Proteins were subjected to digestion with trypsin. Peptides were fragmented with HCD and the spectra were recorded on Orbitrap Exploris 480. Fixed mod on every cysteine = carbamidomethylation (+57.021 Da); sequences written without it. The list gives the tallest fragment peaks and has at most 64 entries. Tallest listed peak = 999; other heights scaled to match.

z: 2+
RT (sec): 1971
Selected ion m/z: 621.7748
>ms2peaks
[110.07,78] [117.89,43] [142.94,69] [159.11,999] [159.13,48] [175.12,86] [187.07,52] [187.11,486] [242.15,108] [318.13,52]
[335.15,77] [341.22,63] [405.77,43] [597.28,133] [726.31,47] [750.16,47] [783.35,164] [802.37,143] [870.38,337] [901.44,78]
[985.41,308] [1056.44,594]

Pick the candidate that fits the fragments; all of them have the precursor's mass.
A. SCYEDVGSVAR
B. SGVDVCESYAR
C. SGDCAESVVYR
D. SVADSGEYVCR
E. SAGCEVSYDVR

Option D: SVADSGEYVCR. Matched b and y ions by option: 1 for A, 1 for B, 1 for C, 8 for D and 1 for E.

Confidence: very high, 99%
What each peak is: 159.11 -> a2; 1056.44 -> y9; 187.11 -> b2; 870.38 -> y7; 985.41 -> y8; 783.35 -> y6; 597.28 -> y4; 175.12 -> y1; 335.15 -> y2; 187.07 -> int. AD; 318.13 -> y2-NH3